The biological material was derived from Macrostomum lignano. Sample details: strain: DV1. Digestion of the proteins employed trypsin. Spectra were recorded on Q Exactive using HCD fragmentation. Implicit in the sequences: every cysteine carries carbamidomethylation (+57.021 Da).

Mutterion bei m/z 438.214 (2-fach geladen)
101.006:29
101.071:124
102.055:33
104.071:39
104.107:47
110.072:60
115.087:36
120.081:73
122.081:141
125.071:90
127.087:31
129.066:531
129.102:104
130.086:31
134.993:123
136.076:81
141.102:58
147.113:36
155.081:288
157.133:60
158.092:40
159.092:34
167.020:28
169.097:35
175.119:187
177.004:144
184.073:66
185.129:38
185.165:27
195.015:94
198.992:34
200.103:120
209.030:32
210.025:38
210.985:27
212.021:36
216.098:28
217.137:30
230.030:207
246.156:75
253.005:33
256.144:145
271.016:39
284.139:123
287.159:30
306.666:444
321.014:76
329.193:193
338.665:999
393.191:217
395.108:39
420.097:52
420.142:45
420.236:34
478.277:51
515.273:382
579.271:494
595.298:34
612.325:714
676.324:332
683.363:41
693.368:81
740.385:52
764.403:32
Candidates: {"AGAPWM(+15.99)AR": "99%"}
Modified residues: oxidation on M6
Formula: C38H58N12O10S
Bonds covered: 6 of 7
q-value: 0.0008
Precursor neutral mass: 874.413 Da
Peak identities:
* 101.07 = a2+
* 129.07 = b2+
* 158.09 = y1-NH3+
* 159.09 = imm. W
* 175.12 = y1+
* 200.10 = b3+
* 246.16 = y2+
* 306.67 = y5-CH4SO++
* 329.19 = y3-CH4SO+
* 338.67 = y5++
* 393.19 = y3+
* 515.27 = y4-CH4SO+
* 579.27 = y4+
* 612.33 = y5-CH4SO+
* 676.32 = y5+
* 683.36 = y6-CH4SO+
* 740.39 = y7-CH4SO+